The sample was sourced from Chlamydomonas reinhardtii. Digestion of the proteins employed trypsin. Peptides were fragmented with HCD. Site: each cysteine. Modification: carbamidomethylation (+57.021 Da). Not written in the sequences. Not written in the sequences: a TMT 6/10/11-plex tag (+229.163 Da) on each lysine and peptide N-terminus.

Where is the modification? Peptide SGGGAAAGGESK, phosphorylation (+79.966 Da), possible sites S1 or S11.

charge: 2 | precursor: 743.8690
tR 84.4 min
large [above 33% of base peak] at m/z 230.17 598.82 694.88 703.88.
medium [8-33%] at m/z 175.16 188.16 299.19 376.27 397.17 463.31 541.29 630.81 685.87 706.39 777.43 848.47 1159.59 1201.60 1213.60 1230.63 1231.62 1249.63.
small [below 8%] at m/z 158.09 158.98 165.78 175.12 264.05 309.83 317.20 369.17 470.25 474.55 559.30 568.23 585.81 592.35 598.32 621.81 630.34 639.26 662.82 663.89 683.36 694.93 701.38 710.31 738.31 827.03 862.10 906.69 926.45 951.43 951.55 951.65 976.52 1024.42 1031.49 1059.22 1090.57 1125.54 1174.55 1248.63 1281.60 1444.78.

The evidence from y2 at 463.31, y5 at 706.39 and y6 at 777.43 fits S1 and not S11. Site assignment: S1 (S(ph)GGGAAAGGESK).

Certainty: high
Matched peaks:
cleaved tag: 230.17
a1: 369.17
y1: 376.27
b1: 397.17
y2: 463.31
b4-H3PO4: 470.25
b5-H3PO4: 541.29
b4: 568.23
y3: 592.35
b5: 639.26
b7-H3PO4: 683.36
prec-H3PO4++: 694.88
y5: 706.39
b6: 710.31
y6: 777.43
y7: 848.47
b10-H3PO4: 926.45
y9: 976.52
b10: 1024.42
y11: 1090.57